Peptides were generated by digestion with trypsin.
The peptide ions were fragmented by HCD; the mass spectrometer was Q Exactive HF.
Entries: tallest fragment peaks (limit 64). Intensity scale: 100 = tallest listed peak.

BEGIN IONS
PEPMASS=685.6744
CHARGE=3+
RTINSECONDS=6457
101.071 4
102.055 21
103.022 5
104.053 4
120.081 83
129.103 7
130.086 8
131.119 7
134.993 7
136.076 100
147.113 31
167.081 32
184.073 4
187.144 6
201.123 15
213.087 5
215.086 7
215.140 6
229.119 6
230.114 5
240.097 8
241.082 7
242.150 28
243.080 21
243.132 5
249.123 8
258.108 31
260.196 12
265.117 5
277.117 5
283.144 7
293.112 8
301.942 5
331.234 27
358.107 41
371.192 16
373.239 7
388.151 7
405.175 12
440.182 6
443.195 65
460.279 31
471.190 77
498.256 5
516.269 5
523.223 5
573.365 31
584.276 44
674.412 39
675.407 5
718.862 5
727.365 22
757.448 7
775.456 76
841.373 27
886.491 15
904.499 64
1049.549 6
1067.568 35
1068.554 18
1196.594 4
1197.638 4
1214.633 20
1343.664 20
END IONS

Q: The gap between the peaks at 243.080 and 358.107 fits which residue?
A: The match is aspartate (D): gap 115.027, residue mass 115.027.

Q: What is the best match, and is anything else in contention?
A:
1. (-17.03)-QMDLLQEFYETTLEALK (secure)

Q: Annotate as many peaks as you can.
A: immonium Q = 101.071, immonium E = 102.055, immonium M = 104.053, immonium F = 120.081, y_1-H2O = 129.103, y_1-NH3 = 130.086, immonium Y = 136.076, y_1 = 147.113, internal TL-CO = 187.144, internal DL-CO = 201.123, a_2 = 215.086, internal TL = 215.140, internal DL = 229.119, internal QE-CO = 230.114, internal QE-H2O = 240.097, internal LQ = 242.150, b_2 = 243.080, internal LE = 243.132, internal EF-CO = 249.123, internal QE = 258.108, y_2 = 260.196, internal YE-CO = 265.117, internal EF = 277.117, internal YE = 293.112, y_3 = 331.234, b_3 = 358.107, internal LQE = 371.192, internal QEF = 405.175, internal EFY = 440.182, a_4 = 443.195, y_4 = 460.279, b_4 = 471.190, y_5 = 573.365, b_5 = 584.276, y_6 = 674.412, y_12-H2O 2+ = 727.365, y_7-H2O = 757.448, y_7 = 775.456, b_7 = 841.373, y_8-H2O = 886.491, y_8 = 904.499, y_9-H2O = 1049.549, y_9 = 1067.568, y_10 = 1214.633, y_11 = 1343.664

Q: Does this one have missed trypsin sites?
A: Missed sites: 0.

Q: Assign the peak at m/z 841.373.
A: Assignment for m/z 841.373: b_7, i.e. the first 7 residues (QMDLLQE), charge 1+.

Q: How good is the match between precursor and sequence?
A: Taking 685.6712 as the calculated m/z, the error equals +4.6 ppm.